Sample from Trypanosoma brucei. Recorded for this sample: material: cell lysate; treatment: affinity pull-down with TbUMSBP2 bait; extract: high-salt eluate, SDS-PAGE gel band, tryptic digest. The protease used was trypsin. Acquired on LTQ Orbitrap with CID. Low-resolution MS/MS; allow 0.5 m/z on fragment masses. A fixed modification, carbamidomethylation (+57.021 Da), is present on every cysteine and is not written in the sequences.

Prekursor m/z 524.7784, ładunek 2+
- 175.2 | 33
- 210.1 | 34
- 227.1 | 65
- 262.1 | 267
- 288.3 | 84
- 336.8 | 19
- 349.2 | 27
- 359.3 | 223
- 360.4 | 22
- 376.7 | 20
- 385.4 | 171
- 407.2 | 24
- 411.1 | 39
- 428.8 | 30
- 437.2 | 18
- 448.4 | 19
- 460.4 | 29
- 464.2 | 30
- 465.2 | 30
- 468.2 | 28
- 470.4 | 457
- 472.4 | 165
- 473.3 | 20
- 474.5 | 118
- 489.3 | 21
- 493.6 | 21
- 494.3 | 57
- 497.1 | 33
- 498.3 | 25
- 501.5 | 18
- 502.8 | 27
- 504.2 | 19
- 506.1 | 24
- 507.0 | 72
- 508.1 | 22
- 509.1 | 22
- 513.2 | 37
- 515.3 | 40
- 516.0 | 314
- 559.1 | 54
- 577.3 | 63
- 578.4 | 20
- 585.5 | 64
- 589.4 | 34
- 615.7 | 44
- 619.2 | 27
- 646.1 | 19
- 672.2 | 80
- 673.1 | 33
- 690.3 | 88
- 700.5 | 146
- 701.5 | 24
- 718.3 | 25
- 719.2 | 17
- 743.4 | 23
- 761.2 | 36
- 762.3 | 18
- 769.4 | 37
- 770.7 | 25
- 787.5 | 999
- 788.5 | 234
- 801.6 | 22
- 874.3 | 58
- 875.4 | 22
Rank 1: TCSDLLALR - very strong
Precursor error: +3.8 ppm | Backbone bonds with an ion: 8 of 8 | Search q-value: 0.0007 | From protein: UTP--glucose-1-phosphate uridylyltransferase (Tb10.389.0330, Q388T4) | Location: 378-386 | Taxon: Trypanosoma brucei | Measured neutral mass: 1047.542 Da | Order not shown by the fragments: none
Ion assignments: 175.2 -> y1+ | 288.3 -> y2+ | 359.3 -> y3+ | 472.4 -> y4+ | 585.5 -> y5+ | 700.5 -> y6+ | 787.5 -> y7+ | 474.5 -> y8++ | 262.1 -> b2+ | 349.2 -> b3+ | 464.2 -> b4+ | 577.3 -> b5+ | 690.3 -> b6+ | 385.4 -> y7-H2O++ | 743.4 -> b7-H2O+ | 516.0 -> p-H2O++ | 360.4 -> y3+ isotope | 473.3 -> y4+ isotope | 578.4 -> b5+ isotope | 701.5 -> y6+ isotope | 788.5 -> y7+ isotope